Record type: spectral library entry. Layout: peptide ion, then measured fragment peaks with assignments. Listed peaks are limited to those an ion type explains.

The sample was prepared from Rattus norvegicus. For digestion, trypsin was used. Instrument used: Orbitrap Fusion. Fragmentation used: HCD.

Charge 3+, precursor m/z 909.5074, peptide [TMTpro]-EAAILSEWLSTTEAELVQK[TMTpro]
BEGIN PEAKS
159.092   100.0 = imm W
201.087   4.8 = int EA
213.160   5.1 = int LV
302.134   8.7 = int TEA
305.214   16.2 = whole tag
387.203   5.8 = int WLS
434.257   17.5 = b1
451.320   77.9 = y1
505.293   7.8 = b2
561.367   6.3 = y2-H2O
562.352   25.4 = y2-NH3
576.331   47.6 = b3
579.378   99.4 = y2
678.446   45.4 = y3
689.415   70.6 = b4
791.530   14.5 = y4
802.499   39.7 = b5
871.519   7.4 = b6-H2O
889.529   15.3 = b6
920.572   12.2 = y5
1000.561   20.3 = b7-H2O
1018.573   91.7 = b7
1120.656   6.1 = y7
1204.653   16.5 = b8
1317.735   21.0 = b9
END PEAKS
Certainty: 99%

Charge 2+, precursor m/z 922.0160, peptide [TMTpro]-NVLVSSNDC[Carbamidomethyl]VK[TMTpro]
BEGIN PEAKS
305.214   35.0 = whole tag
391.262   10.4 = a1
404.141   2.9 = int SSND
419.257   88.8 = b1
451.319   78.3 = y1
490.330   30.5 = a2
518.325   72.6 = b2
550.387   13.8 = y2
603.414   12.8 = a3
614.384   2.7 = b3-NH3
631.409   100.0 = b3
702.483   8.7 = a4
710.418   41.3 = y3
730.477   59.4 = b4
808.415   2.0 = y4-NH3
817.509   13.6 = b5
825.445   14.4 = y4
886.532   3.3 = b6-H2O
904.539   4.3 = b6
913.006   3.9 = precursor-H2O²⁺
913.503   9.6 = precursor-NH3²⁺
939.488   9.2 = y5
1018.584   7.0 = b7
1026.520   15.0 = y6
1095.542   2.4 = y7-H2O
1096.533   4.7 = y7-NH3
1113.551   37.9 = y7
1133.611   16.3 = b8
1212.620   14.6 = y8
1265.647   4.6 = a9
1293.638   6.6 = b9
1325.704   11.1 = y9
1364.713   2.0 = a10
1392.710   6.2 = b10
1424.772   5.5 = y10
END PEAKS
Certainty: 99%

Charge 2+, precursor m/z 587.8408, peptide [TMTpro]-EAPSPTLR
BEGIN PEAKS
157.097   3.3 = int PS-CO
157.108   2.7 = y1-H2O
158.092   16.9 = y1-NH3
167.081   3.4 = int PS-H2O
169.097   2.7 = int AP
171.113   10.2 = int PT-CO
175.119   100.0 = y1
181.097   8.3 = int PT-H2O
185.092   5.7 = int PS
187.144   2.5 = int TL-CO
197.128   3.1 = int TL-H2O
199.108   8.4 = int PT
215.139   3.5 = int TL
256.129   4.6 = int APS
271.176   17.4 = y2-NH3
288.203   15.1 = y2
294.181   8.2 = int PTL-H2O
305.214   15.4 = whole tag
312.192   5.6 = int PTL
371.240   2.6 = y3-H2O
372.224   4.6 = y3-NH3
383.192   10.1 = int PSPT
389.250   2.6 = y3
406.262   12.7 = a1
434.257   49.2 = b1
469.277   38.3 = y4-NH3
477.299   6.4 = a2
486.303   19.4 = y4
496.276   4.1 = int PSPTL
505.294   52.2 = b2
556.309   4.0 = y5-NH3
573.336   3.8 = y5
578.836   7.4 = precursor-H2O²⁺
602.346   5.3 = b3
653.361   17.2 = y6-NH3
661.383   9.8 = a4
670.388   34.4 = y6
671.368   14.0 = b4-H2O
689.378   50.6 = b4
723.416   3.0 = y7-H2O
724.398   10.6 = y7-NH3
741.425   90.4 = y7
859.484   2.9 = a6
869.468   9.0 = b6-H2O
887.479   14.5 = b6
END PEAKS
Certainty: 99%

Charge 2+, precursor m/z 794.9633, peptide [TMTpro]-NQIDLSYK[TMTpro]
BEGIN PEAKS
136.076   5.1 = imm Y
305.214   34.5 = whole tag
357.177   4.0 = int QID
391.262   12.6 = a1
419.257   62.8 = b1
451.320   69.4 = y1
519.321   20.1 = a2
547.316   59.9 = b2
614.383   41.7 = y2
632.405   18.6 = a3
660.400   34.1 = b3
683.405   3.6 = y3-H2O
701.415   42.4 = y3
758.400   7.9 = b4-NH3
775.427   100.0 = b4
785.957   4.8 = precursor-H2O²⁺
786.452   7.9 = precursor-NH3²⁺
814.499   51.5 = y4
860.516   8.9 = a5
871.486   2.6 = b5-NH3
888.511   32.6 = b5
929.527   26.7 = y5
947.549   3.1 = a6
957.532   10.7 = b6-H2O
975.542   28.0 = b6
1042.609   13.7 = y6
1120.594   9.2 = b7-H2O
1138.607   8.6 = b7
1153.644   3.9 = y7-NH3
1170.670   8.1 = y7
END PEAKS
Certainty: 99%

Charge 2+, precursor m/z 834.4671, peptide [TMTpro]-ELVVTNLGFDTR
BEGIN PEAKS
120.081   2.4 = imm F
157.108   1.1 = y1-H2O
158.092   4.1 = y1-NH3
175.119   12.4 = y1
216.098   1.4 = int TN
217.082   1.4 = int DT
228.134   1.3 = int NL
258.156   2.1 = y2-H2O
259.140   6.9 = y2-NH3
276.166   100.0 = y2
305.214   4.4 = whole tag
315.166   1.3 = int VTN
374.167   2.8 = y3-NH3
391.193   2.3 = y3
406.262   5.0 = a1
434.257   20.5 = b1
519.346   2.5 = a2
547.341   13.8 = b2
578.257   1.0 = y5-NH3
595.283   2.4 = y5
618.414   2.3 = a3
646.409   15.5 = b3
708.367   1.7 = y6
745.478   7.1 = b4
805.385   1.1 = y7-NH3
822.409   1.1 = y7
846.525   1.5 = b5
923.458   2.6 = y8
960.569   2.3 = b6
961.570   2.7 = b6 M+1
1022.525   2.3 = y9
1121.594   1.4 = y10
1130.674   1.0 = b8
1131.676   1.2 = b8 M+1
1234.675   1.7 = y11
END PEAKS
Certainty: 99%